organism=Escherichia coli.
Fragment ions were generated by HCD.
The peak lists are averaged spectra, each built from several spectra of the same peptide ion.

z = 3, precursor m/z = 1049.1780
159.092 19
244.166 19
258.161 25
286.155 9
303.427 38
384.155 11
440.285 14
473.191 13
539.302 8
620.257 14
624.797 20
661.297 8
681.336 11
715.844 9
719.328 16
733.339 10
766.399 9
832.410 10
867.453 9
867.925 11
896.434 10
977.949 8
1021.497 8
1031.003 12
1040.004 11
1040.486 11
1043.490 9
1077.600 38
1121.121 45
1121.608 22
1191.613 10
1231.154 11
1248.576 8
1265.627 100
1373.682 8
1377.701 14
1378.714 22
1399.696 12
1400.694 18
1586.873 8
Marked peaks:
mz,ion
244.166,y2+
440.285,y4+
766.399,y6+
867.453,y7+
1077.600,y9+
539.302,y9++
1191.613,y10+
1377.701,y11+
896.434,y15++
286.155,b2+
977.949,b16++
258.161,a2+
1043.490,parent-NH3+++
159.092,Imm-W
1378.714,y11+ M+1
Sequence: WVDPSFDQ[+0.9840]SKYDSIVWNPITYYPVPK
Certainty: 0.85
Close rivals: WVDPSFDQSKYDSIVWN[+0.9840]PITYYPVPK (confidence 0.05)
Chemical formula: C151H209N31O43
Theoretical neutral mass: 3144.5121 Da
Protein: Uncharacterized lipoprotein YdcL (ydcL, P64451)
Residues the ladder does not order: W1-V2, D3-Y11, D12-V15, P18-I19, P23-V24, P25-K26